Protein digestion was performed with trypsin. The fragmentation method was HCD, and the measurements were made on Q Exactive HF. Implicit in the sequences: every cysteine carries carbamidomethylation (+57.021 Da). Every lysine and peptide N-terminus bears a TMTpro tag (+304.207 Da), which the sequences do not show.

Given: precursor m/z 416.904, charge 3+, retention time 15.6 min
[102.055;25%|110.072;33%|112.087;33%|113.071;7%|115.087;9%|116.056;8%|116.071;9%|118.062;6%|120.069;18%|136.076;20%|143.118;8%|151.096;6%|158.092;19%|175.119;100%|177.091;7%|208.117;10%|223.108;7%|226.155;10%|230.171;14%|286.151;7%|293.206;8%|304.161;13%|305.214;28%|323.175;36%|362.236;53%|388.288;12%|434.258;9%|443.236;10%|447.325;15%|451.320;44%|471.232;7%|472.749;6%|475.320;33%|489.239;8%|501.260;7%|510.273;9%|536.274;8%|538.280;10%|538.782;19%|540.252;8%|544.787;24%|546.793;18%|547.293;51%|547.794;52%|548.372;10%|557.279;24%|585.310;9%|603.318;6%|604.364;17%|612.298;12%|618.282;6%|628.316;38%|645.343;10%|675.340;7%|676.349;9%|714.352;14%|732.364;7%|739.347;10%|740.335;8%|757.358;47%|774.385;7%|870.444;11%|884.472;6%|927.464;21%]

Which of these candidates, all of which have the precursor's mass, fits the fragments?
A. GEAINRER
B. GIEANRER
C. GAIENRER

GIEANRER, choice B. Compare the matched b and y ions: 3 for A, 8 for B and 3 for C.

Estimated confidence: 85%
Other contenders: GLEANRER (confidence 10%)
Annotated peaks, taking the likeliest candidate:
  102.055 imm E
  112.087 imm R-NH3
  158.092 y1-NH3
  175.119 y1
  286.151 y2-H2O
  304.161 y2
  305.214 cleaved tag
  323.175 y5++
  362.236 b1
  443.236 y3-NH3
  447.325 a2
  471.232 int(EANR)
  475.320 b2
  557.279 y4-NH3
  604.364 b3
  628.316 y5-NH3
  645.343 y5
  757.358 y6-NH3
  774.385 y6
  870.444 y7-NH3